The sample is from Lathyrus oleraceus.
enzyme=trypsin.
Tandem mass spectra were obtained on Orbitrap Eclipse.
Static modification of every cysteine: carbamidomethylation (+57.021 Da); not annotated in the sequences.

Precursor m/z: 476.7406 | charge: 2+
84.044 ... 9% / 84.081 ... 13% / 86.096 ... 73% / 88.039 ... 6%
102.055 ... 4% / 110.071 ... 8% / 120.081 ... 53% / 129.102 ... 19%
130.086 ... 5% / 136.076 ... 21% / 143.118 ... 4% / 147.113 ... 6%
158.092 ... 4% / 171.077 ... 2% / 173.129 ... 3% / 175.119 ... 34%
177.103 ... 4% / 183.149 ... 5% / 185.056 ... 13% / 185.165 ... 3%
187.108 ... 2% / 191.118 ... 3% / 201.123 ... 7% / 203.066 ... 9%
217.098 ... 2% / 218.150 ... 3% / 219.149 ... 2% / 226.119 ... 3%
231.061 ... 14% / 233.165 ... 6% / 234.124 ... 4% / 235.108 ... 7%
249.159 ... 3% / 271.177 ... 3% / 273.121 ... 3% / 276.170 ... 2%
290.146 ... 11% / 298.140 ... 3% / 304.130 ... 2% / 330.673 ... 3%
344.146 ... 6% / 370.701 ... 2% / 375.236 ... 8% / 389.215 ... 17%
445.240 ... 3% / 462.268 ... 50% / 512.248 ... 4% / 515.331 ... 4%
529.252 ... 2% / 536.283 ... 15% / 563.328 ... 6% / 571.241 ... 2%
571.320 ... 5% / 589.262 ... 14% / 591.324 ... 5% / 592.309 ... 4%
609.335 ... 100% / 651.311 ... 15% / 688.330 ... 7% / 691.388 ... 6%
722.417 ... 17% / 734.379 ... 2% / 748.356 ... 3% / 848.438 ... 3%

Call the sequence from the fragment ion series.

Given a precursor m/z of 476.7406 and a charge of 2+, the neutral mass equals 951.467 Da.

With water plus a proton (19.018) as the starting point, the y ladder from the C-terminus reads:
y1 175.119: +156.101 = R
y3 375.236: +200.117 = a gap that may be L/I + S, or T + V (this step gives no order)
y4 462.268: +87.032 = S
y5 609.335: +147.067 = F
y6 722.417: +113.082 = L/I
Between the last y ion and the whole peptide (MH+): 230.06 = possibly D + D

b ladder (N-terminus first), start = proton (1.007):
b2 231.061: +230.054 = possibly D + D
b3 344.146: +113.085 = L/I

These steps get as far as [230.054 Da]LFS[200.117 Da]R, leaving the gaps open. I and L are not distinguished.

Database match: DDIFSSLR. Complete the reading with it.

230.054 Da is DD, whose residues add up to 230.054.
200.117 Da is SL, whose residues add up to 200.116.
Total: 951.466 Da calculated, 951.467 Da from the precursor.

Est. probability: 99%
Explained peaks:
| m/z | ion |
|---|---|
| 609.335 | y5 |
| 86.096 | immonium L/I |
| 120.081 | immonium F |
| 462.268 | y4 |
| 175.119 | y1 |
| 722.417 | y6 |
| 231.061 | b2 |
| 203.066 | a2 |
| 375.236 | y3 |
| 235.108 | FS internal |
| 201.123 | SL internal |
| 88.039 | a1 |
| 344.146 | b3 |
| 591.324 | y5-H2O |
| 158.092 | y1-NH3 |
| 592.309 | y5-NH3 |
| 173.129 | SL-CO internal |
| 271.177 | y2-NH3 |
| 445.240 | y4-NH3 |
| 217.098 | FS-H2O internal |